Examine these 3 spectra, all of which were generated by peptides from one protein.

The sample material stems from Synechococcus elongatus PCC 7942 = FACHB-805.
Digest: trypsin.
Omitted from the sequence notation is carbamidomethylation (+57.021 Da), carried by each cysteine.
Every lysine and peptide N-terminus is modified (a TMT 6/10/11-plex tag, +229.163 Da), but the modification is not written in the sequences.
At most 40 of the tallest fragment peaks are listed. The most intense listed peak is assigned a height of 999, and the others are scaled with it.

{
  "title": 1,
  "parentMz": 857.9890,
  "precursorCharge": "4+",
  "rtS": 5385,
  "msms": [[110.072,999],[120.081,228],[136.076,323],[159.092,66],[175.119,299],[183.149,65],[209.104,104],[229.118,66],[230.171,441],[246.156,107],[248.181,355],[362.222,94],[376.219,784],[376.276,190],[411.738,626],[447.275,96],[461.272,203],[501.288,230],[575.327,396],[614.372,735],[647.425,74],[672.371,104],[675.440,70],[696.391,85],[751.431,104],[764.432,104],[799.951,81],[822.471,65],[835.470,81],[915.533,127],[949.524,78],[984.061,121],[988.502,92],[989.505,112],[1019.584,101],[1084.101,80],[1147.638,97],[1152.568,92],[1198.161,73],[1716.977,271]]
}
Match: EAALHAVLDLEAHLPKDEELEFLVIR, probability 0.99
Matched peaks:
imm H 110.072
imm F 120.081
y1 175.119
internal HA 209.104
internal LD 229.118
intact tag 230.171
b5²⁺ 376.219
b6²⁺ 411.738
b7²⁺ 461.272
b3 501.288
b9²⁺ 575.327
b4 614.372
y5 647.425
b11²⁺ 696.391
b5 751.431
b6 822.471
y13²⁺ 915.533
y14²⁺ 984.061
y15²⁺ 1019.584
y16²⁺ 1084.101
y9 1147.638
y18²⁺ 1198.161
y12 1716.977

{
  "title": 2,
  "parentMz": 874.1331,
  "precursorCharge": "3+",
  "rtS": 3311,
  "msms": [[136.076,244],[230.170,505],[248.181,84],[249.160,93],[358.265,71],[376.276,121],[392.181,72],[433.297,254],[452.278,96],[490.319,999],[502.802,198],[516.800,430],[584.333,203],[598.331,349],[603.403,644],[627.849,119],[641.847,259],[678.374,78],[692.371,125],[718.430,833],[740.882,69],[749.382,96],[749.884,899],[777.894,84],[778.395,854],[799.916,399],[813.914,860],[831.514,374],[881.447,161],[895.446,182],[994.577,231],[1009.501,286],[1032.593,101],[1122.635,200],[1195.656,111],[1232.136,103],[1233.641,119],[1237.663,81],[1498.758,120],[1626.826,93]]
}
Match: GKVCEYSTDGAYIDIGGK, probability 0.99
Matched peaks:
imm Y 136.076
intact tag 230.170
y1-H2O 358.265
y1 376.276
internal YID 392.181
y2 433.297
b4²⁺ 452.278
y3 490.319
b5²⁺ 516.800
b6²⁺ 598.331
y4 603.403
b7²⁺ 641.847
b8²⁺ 692.371
y5 718.430
b9-H2O²⁺ 740.882
b9²⁺ 749.884
b10²⁺ 778.395
b11²⁺ 813.914
y6 831.514
b12²⁺ 895.446
y7 994.577
b14²⁺ 1009.501
b5 1032.593
y9 1122.635
b6 1195.656
y10 1237.663
b9 1498.758
b11 1626.826

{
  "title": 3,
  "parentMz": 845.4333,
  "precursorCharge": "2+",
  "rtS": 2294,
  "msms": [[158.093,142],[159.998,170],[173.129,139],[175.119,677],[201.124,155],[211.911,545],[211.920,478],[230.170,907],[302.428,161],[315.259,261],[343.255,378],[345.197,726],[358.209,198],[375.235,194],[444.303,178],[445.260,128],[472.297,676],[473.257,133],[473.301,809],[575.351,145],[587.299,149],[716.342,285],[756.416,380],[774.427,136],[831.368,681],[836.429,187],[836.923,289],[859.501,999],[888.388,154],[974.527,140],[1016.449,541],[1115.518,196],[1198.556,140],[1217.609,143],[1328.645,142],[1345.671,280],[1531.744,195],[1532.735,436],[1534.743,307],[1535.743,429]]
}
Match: DQNEDGQVTVSLR, probability 0.99
Matched peaks:
y1-NH3 158.093
internal VT-CO 173.129
y1 175.119
internal VT 201.124
intact tag 230.170
b1 345.197
y3-NH3 358.209
y3 375.235
a2 445.260
b2 473.257
y5 575.351
b3 587.299
b4 716.342
b5 831.368
precursor-H2O²⁺ 836.429
precursor-NH3²⁺ 836.923
y8 859.501
b6 888.388
y9 974.527
b7 1016.449
b8 1115.518
b9-H2O 1198.556
y11 1217.609
y12-NH3 1328.645
y12 1345.671

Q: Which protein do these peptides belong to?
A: Small ribosomal subunit protein bS1 (rpsA, O33698).

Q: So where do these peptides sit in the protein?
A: GKVCEYSTDGAYIDIGGK (33-50), EAALHAVLDLEAHLPKDEELEFLVIR (59-84), DQNEDGQVTVSLR (85-97).

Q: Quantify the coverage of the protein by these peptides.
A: 57 of 295 residues, which is 19%.